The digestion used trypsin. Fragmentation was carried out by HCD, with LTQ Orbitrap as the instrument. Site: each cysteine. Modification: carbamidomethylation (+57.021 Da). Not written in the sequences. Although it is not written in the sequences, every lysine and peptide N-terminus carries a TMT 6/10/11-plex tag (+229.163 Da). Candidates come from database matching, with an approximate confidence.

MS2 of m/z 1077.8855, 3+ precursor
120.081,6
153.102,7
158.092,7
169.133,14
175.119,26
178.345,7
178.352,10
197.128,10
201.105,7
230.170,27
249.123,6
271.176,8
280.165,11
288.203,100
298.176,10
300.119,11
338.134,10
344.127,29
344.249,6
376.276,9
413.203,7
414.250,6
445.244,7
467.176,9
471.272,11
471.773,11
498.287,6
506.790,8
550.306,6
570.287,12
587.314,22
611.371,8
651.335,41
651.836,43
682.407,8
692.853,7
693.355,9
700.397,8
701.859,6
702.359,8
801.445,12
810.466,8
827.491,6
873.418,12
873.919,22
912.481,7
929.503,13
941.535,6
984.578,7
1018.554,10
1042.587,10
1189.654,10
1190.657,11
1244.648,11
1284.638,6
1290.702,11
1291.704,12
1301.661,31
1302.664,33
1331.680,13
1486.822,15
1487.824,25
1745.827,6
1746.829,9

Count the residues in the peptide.
Its length is 27 residues.

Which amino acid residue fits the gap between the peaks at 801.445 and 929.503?
The gap comes to 128.058. The residue that fits is glutamine (Q), residue mass 128.059.

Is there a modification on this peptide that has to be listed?
No modification to report.

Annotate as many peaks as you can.
175.12 y1, 288.20 y2, 587.31 y5, 700.40 y6, 801.45 y7, 929.50 y8, 1042.59 y9, 1189.65 y10, 1290.70 y11, 1486.82 y13, 827.49 b5, 414.25 b5(2+), 941.54 b6, 471.27 b6(2+), 506.79 b7(2+), 550.31 b8(2+), 1301.66 b10, 651.34 b10(2+), 701.86 b11(2+), 1745.83 b14, 873.42 b14(2+), 158.09 y1-NH3, 271.18 y2-NH3, 570.29 y5-NH3, 912.48 y8-NH3, 498.29 b2-NH3, 611.37 b3-NH3, 682.41 b4-NH3, 810.47 b5-NH3, 1284.64 b10-NH3, 692.85 b11-H2O(2+), 169.13 internal PV-CO, 197.13 internal PV, 249.12 internal TF, 280.17 internal PVT-H2O, 298.18 internal PVT, 300.12 internal PSD, 344.13 internal PMD, 413.20 internal DPVT, 445.24 internal PVTF, 120.08 imm. F, 230.17 intact tag, 471.77 b6(2+) isotope, 651.84 b10(2+) isotope, 693.36 b11-H2O(2+) isotope, 702.36 b11(2+) isotope, 873.92 b14(2+) isotope, 1190.66 y10 isotope, 1291.70 y11 isotope, 1302.66 b10 isotope, 1487.82 y13 isotope, 1746.83 b14 isotope

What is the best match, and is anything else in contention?
RELAQNASSDTPMDPVTFIQTLPSDLR - confident, 99%

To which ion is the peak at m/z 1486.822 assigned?
m/z: 1486.822 | Ion: y13 | Description: the last 13 residues (PVTFIQTLPSDLR), charge 1+

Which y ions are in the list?
y1, y2, y5, y6, y7, y8, y9, y10, y11 and y13.